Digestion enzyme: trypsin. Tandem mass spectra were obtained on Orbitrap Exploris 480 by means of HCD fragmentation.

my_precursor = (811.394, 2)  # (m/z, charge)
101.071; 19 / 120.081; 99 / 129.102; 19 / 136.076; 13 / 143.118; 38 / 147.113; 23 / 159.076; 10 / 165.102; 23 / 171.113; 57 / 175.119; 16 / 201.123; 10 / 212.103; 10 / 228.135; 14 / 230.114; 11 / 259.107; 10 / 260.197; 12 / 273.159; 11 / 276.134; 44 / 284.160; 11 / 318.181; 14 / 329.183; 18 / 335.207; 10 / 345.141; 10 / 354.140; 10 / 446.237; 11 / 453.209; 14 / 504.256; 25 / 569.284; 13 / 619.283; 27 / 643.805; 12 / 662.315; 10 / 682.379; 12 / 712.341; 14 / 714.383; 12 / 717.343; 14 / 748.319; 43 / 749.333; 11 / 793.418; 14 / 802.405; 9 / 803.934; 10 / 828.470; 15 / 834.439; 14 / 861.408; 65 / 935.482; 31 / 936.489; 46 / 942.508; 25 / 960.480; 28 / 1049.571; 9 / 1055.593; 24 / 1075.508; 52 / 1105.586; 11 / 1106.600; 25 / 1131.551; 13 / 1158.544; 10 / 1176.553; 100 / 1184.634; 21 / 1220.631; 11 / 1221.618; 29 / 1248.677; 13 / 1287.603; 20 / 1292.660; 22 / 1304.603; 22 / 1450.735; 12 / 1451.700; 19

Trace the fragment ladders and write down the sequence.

A precursor at m/z 811.394 with charge 2+ means a neutral mass of 1620.773 Da.

Start at 19.018 (water plus a proton) and follow the y series from the C-terminus:
y1 147.113: +128.095 = K
y ion 504.256: +357.143 = a gap of unknown composition
y ion 619.283: +115.027 = D
y ion 748.319: +129.036 = E
y ion 861.408: +113.089 = L/I
y ion 960.480: +99.072 = V
y ion 1075.508: +115.028 = D
y ion 1176.553: +101.045 = T
y ion 1304.603: +128.050 = Q
What remains between the final y ion and the whole peptide (MH+)? 317.18 = a gap of unknown composition

b series, read from the N-terminus, starting from a proton (1.007):
b2 171.113: +170.106 = a gap that may be A + V, or G + L/I (this step gives no order)
b3 318.181: +147.068 = F
b4 446.237: +128.056 = Q
b6 662.315: +216.078 = a gap that may be D + T, or E + S (this step gives no order)

From these steps alone: <gap 170.106>FQTDVLED<gap 357.143>K. Read L as L or I.

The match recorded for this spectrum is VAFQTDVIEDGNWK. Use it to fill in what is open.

The gap of 170.106 is VA, calculated 170.106.
The gap of 357.143 is GNW, calculated 357.144.
Total: 1620.778 Da calculated, 1620.773 Da from the precursor.

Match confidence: firm
Annotation: 147.11: y1, 504.26: y4, 619.28: y5, 748.32: y6, 861.41: y7, 960.48: y8, 1075.51: y9, 1176.55: y10, 1304.60: y11, 171.11: b2, 318.18: b3, 446.24: b4, 662.32: b6, 129.10: y1-H2O, 643.81: y11-H2O^2+, 717.34: y12-H2O^2+, 1158.54: b11-NH3, 143.12: a2, 212.10: int QT-H2O, 230.11: int QT, 276.13: int FQ, 345.14: int QTD, 101.07: immonium Q, 120.08: immonium F
Probable co-eluting peptide: VAGTADGITSLQMDIK (2+, m/z 810.42): 228.14: b3, 260.20: y2, 329.18: b4, 834.44: y7, 935.48: y8, 1105.59: y10